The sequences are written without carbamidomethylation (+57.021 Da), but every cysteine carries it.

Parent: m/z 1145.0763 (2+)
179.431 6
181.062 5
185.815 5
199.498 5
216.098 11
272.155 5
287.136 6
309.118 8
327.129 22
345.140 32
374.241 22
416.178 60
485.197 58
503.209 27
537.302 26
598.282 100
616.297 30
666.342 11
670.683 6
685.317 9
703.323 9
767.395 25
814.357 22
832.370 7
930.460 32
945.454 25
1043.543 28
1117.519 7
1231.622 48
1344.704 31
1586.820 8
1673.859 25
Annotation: 216.098 -> int. SQ | 287.136 -> int. SQA | 327.129 -> b3-H2O | 345.140 -> b3 | 374.241 -> y3 | 416.178 -> b4 | 485.197 -> b5-H2O | 503.209 -> b5 | 537.302 -> y4 | 598.282 -> b6-H2O | 616.297 -> b6 | 666.342 -> y5 | 685.317 -> b7-H2O | 703.323 -> b7 | 767.395 -> y6 | 814.357 -> b8-H2O | 832.370 -> b8 | 930.460 -> y7 | 945.454 -> b9 | 1043.543 -> y8 | 1231.622 -> y10 | 1344.704 -> y11 | 1586.820 -> y13 | 1673.859 -> y14
Likeliest peptide: [Acetyl]-SSQASLSEILSTLYTEYNLK
Certainty: 99%
Modifications: acetylation on the N-terminus
Theoretical neutral mass: 2288.1424 Da
Error: -1.9 ppm
Bonds covered: 14 of 19
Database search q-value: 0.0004
Precursor neutral mass: 2288.138 Da
Residues whose order the peaks leave open: S1-Q3, S11-T12, N18-K20

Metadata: Sample: Trichoplax sp. H2. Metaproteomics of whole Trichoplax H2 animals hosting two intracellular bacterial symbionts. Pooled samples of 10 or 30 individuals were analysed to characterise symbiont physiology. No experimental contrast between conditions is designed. Sample conditions: material: whole animals. Enzymatic digestion was performed using trypsin. Acquisition: HCD on Q Exactive.